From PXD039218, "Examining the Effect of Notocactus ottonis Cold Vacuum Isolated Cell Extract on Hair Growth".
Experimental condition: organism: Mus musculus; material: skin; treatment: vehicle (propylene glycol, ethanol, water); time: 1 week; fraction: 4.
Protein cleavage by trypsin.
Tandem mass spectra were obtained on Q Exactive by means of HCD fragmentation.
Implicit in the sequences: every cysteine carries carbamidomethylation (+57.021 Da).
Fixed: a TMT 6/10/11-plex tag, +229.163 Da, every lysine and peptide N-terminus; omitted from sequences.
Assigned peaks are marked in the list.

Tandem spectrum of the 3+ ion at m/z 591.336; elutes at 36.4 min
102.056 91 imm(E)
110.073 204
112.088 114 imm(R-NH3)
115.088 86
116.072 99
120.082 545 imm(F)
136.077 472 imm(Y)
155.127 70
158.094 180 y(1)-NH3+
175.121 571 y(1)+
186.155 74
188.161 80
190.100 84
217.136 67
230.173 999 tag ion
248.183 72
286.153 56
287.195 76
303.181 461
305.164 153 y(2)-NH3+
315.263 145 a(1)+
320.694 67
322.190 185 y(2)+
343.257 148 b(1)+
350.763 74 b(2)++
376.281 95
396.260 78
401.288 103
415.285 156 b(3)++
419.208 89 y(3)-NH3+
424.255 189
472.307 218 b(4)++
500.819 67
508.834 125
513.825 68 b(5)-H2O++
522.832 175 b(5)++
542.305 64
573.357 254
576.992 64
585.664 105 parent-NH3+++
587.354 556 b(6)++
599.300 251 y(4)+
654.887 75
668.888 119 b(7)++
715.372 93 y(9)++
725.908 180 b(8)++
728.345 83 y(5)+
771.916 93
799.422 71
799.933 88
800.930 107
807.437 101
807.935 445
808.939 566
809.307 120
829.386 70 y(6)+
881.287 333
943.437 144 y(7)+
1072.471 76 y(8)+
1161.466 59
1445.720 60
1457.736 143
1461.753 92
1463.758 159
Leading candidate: LKENTEYNFR
Probability correct: 0.99
Other contenders: nothing close
Formula: C74[13C]8H128N18[15N]2O23; Theoretical neutral mass: 1770.9670 Da; Share of listed intensity explained: 55%; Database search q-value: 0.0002; Precursor neutral mass: 1770.986 Da; Stretches of unproven order: none